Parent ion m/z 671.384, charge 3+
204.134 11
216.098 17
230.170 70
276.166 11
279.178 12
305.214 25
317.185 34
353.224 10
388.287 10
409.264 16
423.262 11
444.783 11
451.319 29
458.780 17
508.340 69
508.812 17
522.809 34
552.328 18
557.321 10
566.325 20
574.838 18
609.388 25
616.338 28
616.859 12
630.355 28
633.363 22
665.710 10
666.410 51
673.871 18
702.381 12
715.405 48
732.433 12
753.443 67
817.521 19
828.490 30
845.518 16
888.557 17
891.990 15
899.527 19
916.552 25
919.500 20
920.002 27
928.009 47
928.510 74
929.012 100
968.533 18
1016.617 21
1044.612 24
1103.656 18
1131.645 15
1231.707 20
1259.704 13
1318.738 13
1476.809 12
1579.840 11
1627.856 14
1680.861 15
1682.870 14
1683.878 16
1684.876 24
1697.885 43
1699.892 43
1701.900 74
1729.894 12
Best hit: [TMTpro]-GRDVIAQSQSGTGK[TMTpro]
Confidence in the match: near certain
Next best: nothing close
Formula: C72[13C]14H148N22[15N]4O28
Matched intensity: 51%
Bonds covered: 11 of 13
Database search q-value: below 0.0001
Taxon: Homo sapiens
Neutral mass: 2011.130 Da
Assigned peaks: {"451.319": "y1", "508.340": "y2", "609.388": "y3", "666.410": "y4", "753.443": "y5", "968.533": "y7", "633.363": "b3", "317.185": "b3 2+", "732.433": "b4", "845.518": "b5", "423.262": "b5 2+", "916.552": "b6", "458.780": "b6 2+", "1044.612": "b7", "522.809": "b7 2+", "1131.645": "b8", "566.325": "b8 2+", "1259.704": "b9", "630.355": "b9 2+", "673.871": "b10 2+", "702.381": "b11 2+", "1476.809": "y12-H2O", "616.338": "b3-NH3", "715.405": "b4-NH3", "828.490": "b5-NH3", "899.527": "b6-NH3", "557.321": "b8-H2O 2+", "817.521": "a5", "888.557": "a6", "1016.617": "a7", "1231.707": "a9", "665.710": "p-NH3 3+", "216.098": "internal QS", "305.214": "whole tag"}

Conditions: Derived from Homo sapiens. Digestion was done with trypsin. MS instrument: Orbitrap Exploris 480 | fragmentation: HCD.